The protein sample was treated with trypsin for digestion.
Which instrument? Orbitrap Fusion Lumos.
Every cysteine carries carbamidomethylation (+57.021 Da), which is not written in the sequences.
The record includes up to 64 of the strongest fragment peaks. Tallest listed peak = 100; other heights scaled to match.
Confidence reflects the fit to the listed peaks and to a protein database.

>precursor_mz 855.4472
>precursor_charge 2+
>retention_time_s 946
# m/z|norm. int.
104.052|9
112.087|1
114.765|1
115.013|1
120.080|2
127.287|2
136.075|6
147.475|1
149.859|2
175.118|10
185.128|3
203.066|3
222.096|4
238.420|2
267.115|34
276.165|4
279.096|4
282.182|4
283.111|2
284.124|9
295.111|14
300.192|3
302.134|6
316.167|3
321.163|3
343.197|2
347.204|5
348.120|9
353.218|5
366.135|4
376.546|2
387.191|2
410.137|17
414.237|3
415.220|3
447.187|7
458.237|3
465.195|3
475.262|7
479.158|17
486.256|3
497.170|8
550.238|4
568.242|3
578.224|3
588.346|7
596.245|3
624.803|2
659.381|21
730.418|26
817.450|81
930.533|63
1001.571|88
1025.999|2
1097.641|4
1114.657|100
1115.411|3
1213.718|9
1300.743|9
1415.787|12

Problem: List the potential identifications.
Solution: MYDSVLALSAALQATR
ID confidence: near certain, 99%

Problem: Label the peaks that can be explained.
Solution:
m/z 104.05: M immonium
m/z 112.09: R-NH3 immonium
m/z 136.08: Y immonium
m/z 175.12: y1
m/z 185.13: internal LA
m/z 203.07: internal DS
m/z 267.12: a2
m/z 276.17: y2
m/z 279.10: internal YD
m/z 282.18: internal SVL-H2O
m/z 284.12: internal DSV-H2O
m/z 295.11: b2
m/z 300.19: internal SVL
m/z 302.13: internal DSV
m/z 343.20: internal ALSA
m/z 347.20: y3
m/z 410.14: b3
m/z 414.24: internal LQAT
m/z 415.22: internal DSVL
m/z 458.24: y4-NH3
m/z 465.20: internal YDSV
m/z 475.26: y4
m/z 479.16: b4-H2O
m/z 497.17: b4
m/z 578.22: b5-H2O
m/z 588.35: y5
m/z 659.38: y6
m/z 730.42: y7
m/z 817.45: y8
m/z 930.53: y9
m/z 1001.57: y10
m/z 1097.64: y11-NH3
m/z 1114.66: y11
m/z 1213.72: y12
m/z 1300.74: y13
m/z 1415.79: y14

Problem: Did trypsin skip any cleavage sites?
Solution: Zero missed sites.